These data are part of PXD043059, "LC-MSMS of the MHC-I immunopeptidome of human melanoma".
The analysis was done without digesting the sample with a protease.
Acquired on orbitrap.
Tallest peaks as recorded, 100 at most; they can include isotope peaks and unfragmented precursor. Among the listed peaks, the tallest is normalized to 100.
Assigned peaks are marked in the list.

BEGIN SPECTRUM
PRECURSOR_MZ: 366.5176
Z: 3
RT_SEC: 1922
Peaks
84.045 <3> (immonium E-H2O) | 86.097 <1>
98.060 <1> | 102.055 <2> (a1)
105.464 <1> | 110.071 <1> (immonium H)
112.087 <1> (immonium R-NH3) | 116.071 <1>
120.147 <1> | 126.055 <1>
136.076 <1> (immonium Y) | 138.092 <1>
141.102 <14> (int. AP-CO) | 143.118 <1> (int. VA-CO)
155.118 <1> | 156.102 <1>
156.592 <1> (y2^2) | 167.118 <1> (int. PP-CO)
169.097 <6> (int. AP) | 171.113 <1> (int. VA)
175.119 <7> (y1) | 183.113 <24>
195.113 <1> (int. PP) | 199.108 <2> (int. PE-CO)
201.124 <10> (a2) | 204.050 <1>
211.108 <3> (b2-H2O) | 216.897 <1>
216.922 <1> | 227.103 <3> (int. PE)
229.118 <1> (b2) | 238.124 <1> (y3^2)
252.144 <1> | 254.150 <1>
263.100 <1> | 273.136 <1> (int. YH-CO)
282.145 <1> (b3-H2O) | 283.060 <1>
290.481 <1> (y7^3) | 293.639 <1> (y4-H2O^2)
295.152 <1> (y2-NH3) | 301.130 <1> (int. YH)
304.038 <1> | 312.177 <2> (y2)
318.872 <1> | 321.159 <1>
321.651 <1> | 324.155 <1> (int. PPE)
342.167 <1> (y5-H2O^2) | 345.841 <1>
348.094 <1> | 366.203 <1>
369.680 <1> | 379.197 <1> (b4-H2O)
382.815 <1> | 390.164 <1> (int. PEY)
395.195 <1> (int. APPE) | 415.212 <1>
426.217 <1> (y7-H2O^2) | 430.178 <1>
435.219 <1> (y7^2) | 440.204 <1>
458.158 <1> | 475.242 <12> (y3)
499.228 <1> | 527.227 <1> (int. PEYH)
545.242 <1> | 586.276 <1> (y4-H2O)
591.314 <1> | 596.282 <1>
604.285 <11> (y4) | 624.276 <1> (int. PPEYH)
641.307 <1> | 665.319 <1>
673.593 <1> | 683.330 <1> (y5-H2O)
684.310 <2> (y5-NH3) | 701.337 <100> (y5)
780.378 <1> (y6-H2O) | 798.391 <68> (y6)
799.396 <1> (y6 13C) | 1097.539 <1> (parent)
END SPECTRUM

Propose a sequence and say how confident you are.
  EVAPPEYHR (99%)